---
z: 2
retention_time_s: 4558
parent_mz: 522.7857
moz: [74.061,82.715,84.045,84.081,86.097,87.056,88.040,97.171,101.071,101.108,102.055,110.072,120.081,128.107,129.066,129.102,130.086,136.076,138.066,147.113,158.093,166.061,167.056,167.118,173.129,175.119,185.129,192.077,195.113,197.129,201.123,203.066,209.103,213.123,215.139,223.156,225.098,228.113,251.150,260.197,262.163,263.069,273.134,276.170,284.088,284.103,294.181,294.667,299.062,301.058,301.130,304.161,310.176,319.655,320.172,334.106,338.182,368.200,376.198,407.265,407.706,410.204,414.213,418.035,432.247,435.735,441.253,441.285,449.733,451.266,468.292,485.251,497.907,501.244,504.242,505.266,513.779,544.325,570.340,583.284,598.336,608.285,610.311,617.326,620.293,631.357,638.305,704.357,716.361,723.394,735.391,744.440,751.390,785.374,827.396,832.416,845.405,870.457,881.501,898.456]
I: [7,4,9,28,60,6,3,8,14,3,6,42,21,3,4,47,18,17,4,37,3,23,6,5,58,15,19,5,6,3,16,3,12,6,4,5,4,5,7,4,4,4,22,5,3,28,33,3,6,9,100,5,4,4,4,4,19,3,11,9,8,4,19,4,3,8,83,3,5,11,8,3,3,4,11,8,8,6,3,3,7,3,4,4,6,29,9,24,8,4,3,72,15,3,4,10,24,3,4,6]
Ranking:
1. YHISHLFK (0.99)
PTMs: none; Molecular formula: C51H73N13O11; Monoisotopic mass: 1043.5553 Da; Mass error: +1.5 ppm; Explained intensity: 67%; Cleavages seen: 7 of 7; Organism: Drosophila melanogaster; Precursor neutral mass: 1043.557 Da; Residues the ladder does not order: none
Explained peaks: b2 (301.130); y7++ (441.253); y6 (744.440); immonium L/I (86.097); int(IS-CO) (173.129); y1-H2O (129.102); immonium H (110.072); y1 (147.113); y2 (294.181); y5 (631.357); immonium K-NH3 (84.081); a2 (273.134); immonium F (120.081); b3 (414.213); int(HIS) (338.182); y1-NH3 (130.086); immonium Y (136.076); int(IS) (201.123); b6 (751.390); int(ISHL) (451.266); b6++ (376.198); b5 (638.305); y3 (407.265); precursor-H2O++ (513.779); int(HI) (251.150); b5-H2O (620.293); b7 (898.456); y4 (544.325); int(HI-CO) (223.156); y2-H2O (276.170); b7++ (449.733); int(HIS-H2O) (320.172); y7 (881.501); b5++ (319.655); a5 (610.311); int(SH) (225.098); b4 (501.244); a6 (723.394); immonium K (101.108); int(SHLF) (485.251); y7-H2O++ (432.247); a7 (870.457)

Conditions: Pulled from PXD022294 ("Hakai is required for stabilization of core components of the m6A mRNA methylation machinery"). The sample derives from Drosophila melanogaster. Digestion protease: trypsin. Instrument = Q Exactive Plus; fragmentation = HCD.